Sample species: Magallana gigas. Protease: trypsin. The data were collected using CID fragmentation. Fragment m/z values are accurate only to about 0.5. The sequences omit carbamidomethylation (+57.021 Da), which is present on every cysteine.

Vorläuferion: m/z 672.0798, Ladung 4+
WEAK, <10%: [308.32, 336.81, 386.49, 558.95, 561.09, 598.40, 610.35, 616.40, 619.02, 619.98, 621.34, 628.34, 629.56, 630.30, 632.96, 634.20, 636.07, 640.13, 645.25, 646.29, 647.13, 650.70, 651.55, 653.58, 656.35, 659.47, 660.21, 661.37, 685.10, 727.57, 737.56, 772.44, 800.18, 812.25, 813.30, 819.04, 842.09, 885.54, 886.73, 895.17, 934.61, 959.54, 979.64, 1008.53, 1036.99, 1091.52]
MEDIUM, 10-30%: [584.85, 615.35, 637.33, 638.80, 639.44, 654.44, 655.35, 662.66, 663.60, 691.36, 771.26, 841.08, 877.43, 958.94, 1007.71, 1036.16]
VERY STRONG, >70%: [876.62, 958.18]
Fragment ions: y5+ at 615.35, y7+ +VG at 771.26, y8+ +Y at 934.61, b13++ at 727.57, b16++ +LGG at 841.08, b17++ +A at 876.62, b17+++ at 584.85, b18++ +Y at 958.18, b19++ +V at 1007.71, b20++ +G at 1036.16, b20+++ at 691.36, y6-H2O+ at 654.44, y5+ 13C at 616.40, y7+ 13C at 772.44
Candidate: TLTEHNSHVGYVDLGGAYVGPTQNR (prob. 90%)
Modifications: none; Elemental formula: C116H177N35O39; Calculated mass: 2684.2943 Da; Precursor mass error: -1.6 ppm; Matched intensity: 53%; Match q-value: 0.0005; Measured neutral mass: 2684.290 Da; Residues whose order the peaks leave open: T1-D13, L14-G16, P21-R25